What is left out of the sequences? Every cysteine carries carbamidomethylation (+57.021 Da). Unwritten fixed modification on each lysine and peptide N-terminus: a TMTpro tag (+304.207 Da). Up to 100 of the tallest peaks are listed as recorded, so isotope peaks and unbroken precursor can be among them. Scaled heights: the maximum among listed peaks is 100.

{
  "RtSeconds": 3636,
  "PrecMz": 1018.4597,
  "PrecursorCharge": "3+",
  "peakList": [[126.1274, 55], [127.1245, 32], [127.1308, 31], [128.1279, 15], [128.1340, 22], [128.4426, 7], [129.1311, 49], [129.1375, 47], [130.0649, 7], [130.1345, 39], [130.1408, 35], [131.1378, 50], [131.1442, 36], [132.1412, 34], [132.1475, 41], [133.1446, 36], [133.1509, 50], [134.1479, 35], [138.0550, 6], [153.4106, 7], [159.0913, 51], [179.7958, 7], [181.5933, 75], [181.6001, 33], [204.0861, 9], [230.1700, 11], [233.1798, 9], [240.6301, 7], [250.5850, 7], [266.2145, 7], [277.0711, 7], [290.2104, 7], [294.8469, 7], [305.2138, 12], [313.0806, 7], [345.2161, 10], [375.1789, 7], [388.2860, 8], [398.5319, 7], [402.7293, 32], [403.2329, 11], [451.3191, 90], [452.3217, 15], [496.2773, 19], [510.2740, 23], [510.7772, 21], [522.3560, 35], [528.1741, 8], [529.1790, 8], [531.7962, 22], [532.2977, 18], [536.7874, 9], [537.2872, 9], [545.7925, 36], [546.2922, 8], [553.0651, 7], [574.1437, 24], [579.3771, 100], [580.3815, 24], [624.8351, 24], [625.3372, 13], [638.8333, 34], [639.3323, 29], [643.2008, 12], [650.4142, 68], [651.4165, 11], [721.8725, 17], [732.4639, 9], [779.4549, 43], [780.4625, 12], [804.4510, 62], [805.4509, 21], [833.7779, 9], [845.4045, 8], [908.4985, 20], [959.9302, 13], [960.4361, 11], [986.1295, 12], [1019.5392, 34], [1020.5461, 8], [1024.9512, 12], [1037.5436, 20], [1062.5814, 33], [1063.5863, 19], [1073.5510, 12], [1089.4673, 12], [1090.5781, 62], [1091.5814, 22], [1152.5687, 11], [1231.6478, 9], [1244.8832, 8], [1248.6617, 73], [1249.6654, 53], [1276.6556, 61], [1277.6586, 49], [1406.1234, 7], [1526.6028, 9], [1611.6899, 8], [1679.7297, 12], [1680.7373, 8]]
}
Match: RVEDQSAWPS[+79.9663]MDDDEEEAGAK, almost certain
Chemical formula: C112[13C]14H196N29[15N]4O50PS | Theoretical neutral mass: 3052.3618 Da | Explained intensity: 78% | Backbone bonds with an ion: 13 of 20 | Neutral mass: 3052.357 Da
Labelled peaks:
- 126.1274: reporter ion
- 127.1245: reporter ion
- 127.1308: reporter ion
- 128.1279: reporter ion
- 128.1340: reporter ion
- 129.1311: reporter ion
- 129.1375: reporter ion
- 130.1345: reporter ion
- 130.1408: reporter ion
- 131.1378: reporter ion
- 131.1442: reporter ion
- 132.1412: reporter ion
- 132.1475: reporter ion
- 133.1446: reporter ion
- 133.1509: reporter ion
- 134.1479: reporter ion
- 159.0913: immonium W
- 305.2138: tag ion
- 345.2161: b3++
- 402.7293: b4++
- 403.2329: b4++ iso1
- 451.3191: y1
- 452.3217: y1 iso1
- 510.2740: b6++
- 510.7772: b6++ iso1
- 522.3560: y2
- 536.7874: b7-H2O++
- 537.2872: b7-H2O++ iso1
- 545.7925: b7++
- 546.2922: b7++ iso1
- 579.3771: y3
- 580.3815: y3 iso1
- 638.8333: b8++
- 639.3323: b8++ iso1
- 650.4142: y4
- 651.4165: y4 iso1
- 721.8725: b10-H3PO4++
- 779.4549: y5
- 780.4625: y5 iso1
- 804.4510: b4
- 805.4509: b4 iso1
- 908.4985: y6
- 959.9302: b14-H3PO4++
- 960.4361: b14-H3PO4++ iso1
- 1037.5436: y7
- 1062.5814: a7
- 1063.5863: a7 iso1
- 1073.5510: b7-NH3
- 1090.5781: b7
- 1091.5814: b7 iso1
- 1152.5687: y8
- 1248.6617: a8
- 1249.6654: a8 iso1
- 1276.6556: b8
- 1277.6586: b8 iso1
- 1679.7297: y13-H3PO4
- 1680.7373: y13-H3PO4 iso1

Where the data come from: The biological source of the sample is Mus musculus. The sample: strain: Collaborative Cross strains (mixed in multiplex); material: heart; treatment: fasted 6 hours; extract: Fe-NTA phosphopeptide enrichment; multiplexed samples: male and female mice of 58 Collaborative Cross strains plus pooled reference. Digestion protease: trypsin. Fragmentation was done with HCD.